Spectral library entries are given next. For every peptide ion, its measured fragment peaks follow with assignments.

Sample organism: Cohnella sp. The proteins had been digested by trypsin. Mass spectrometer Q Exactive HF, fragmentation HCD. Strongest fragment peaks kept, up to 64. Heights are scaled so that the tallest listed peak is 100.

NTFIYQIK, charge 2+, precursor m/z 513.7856
101.071|14 = imm. Q
102.055|15
110.072|26
120.081|100 = imm. F
129.066|14
129.103|59 = y1-H2O
130.087|25 = y1-NH3
134.993|19
136.076|48 = imm. Y
143.082|35
143.118|11
147.113|42 = y1
158.093|11
170.093|10
171.077|34
171.113|16
171.149|11
175.120|42
178.054|16
179.082|15
188.103|79 = a2
198.088|20 = b2-H2O
204.135|10
216.098|58 = b2
221.129|19 = internal TF-CO
228.135|21
233.165|15 = internal FI-CO
249.123|12 = internal TF
249.160|11
256.093|12
260.198|28 = y2
261.159|17 = internal FI
265.119|17
266.115|11
275.103|9
285.136|9
292.128|32 = internal YQ
303.502|32
303.544|14
318.145|11
345.155|21 = b3-H2O
363.166|15 = b3
370.247|16 = y3-H2O
371.232|12 = y3-NH3
388.259|15 = y3
405.213|28 = internal IYQ
416.215|14
456.760|11 = y7^2+
459.242|11
474.284|12
482.269|22
488.720|14
504.779|17 = precursor-H2O^2+
505.277|27 = precursor-NH3^2+
545.317|27
551.319|89 = y4
552.315|19
590.289|11
656.344|10
664.402|70 = y5
673.381|17
689.344|15
811.475|73 = y6
922.502|15
Match probability: 99%

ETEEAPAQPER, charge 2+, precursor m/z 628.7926
102.055|12 = a1
118.167|3
129.103|8
130.087|10
147.113|7
155.081|5
160.043|6
171.113|5
173.092|3
175.121|6 = y1
178.054|5
183.077|4
185.093|22
195.076|7
203.103|12 = a2
210.025|3
213.087|16 = b2-H2O
217.539|9
217.561|3
231.098|17 = b2
241.083|7 = internal EE-H2O
250.120|4
251.054|3
259.095|16 = internal EE
284.122|4
296.126|4
297.158|4 = internal PAQ
303.517|16
312.120|8 = internal EEA-H2O
314.135|12
324.119|5
330.129|6 = internal EEA
342.129|16 = b3-H2O
349.186|8 = y6^2+
360.141|6 = b3
401.215|28 = y3
413.169|4
453.163|5
462.747|9
471.172|9 = b4-H2O
486.247|3
489.181|5 = b4
495.253|4
495.755|4
518.262|12
529.261|4
536.272|5
542.210|5 = b5-H2O
600.320|5 = y5
611.148|4
620.281|8 = precursor-NH3^2+
664.366|14
697.363|100 = y6
768.405|23 = y7
806.373|5
897.438|16 = y8
923.478|8
924.488|25
1026.482|9 = y9
1027.498|4
Match probability: 99%

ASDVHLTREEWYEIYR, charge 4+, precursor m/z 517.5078
101.071|10
102.056|21 = imm. E
110.072|21 = imm. H
120.081|20
128.107|10
129.103|100
130.065|10
130.087|16
131.081|9 = a2
136.076|47 = imm. Y
145.098|58
147.113|32
153.066|11
159.077|8 = b2
159.092|22 = imm. W
169.134|8
173.092|41
173.128|10
175.119|33 = y1
178.054|12
183.113|7
197.129|9
197.165|11
201.124|13
215.140|9
217.137|12
229.119|16
303.522|21
333.192|7
338.182|19 = y2
357.212|9
394.221|8
394.721|14
423.224|9
446.273|8
451.268|25 = y3
478.243|7
491.254|9
508.272|11
508.768|48
565.614|24 = y12^3+
569.778|14 = b10^2+
580.311|27 = y4
586.289|10
598.637|12 = y13^3+
605.287|17
637.315|10
662.819|10 = b11^2+
663.317|13 = y9-H2O^2+
665.991|38 = y15^3+
672.393|9
677.338|12
706.343|9
722.849|14 = y10^2+
733.357|24
743.380|9 = y5
779.388|28 = y11^2+
788.433|8
792.368|47
805.402|9
847.919|16 = y12^2+
862.398|49
905.453|37
933.431|9
Match probability: 99%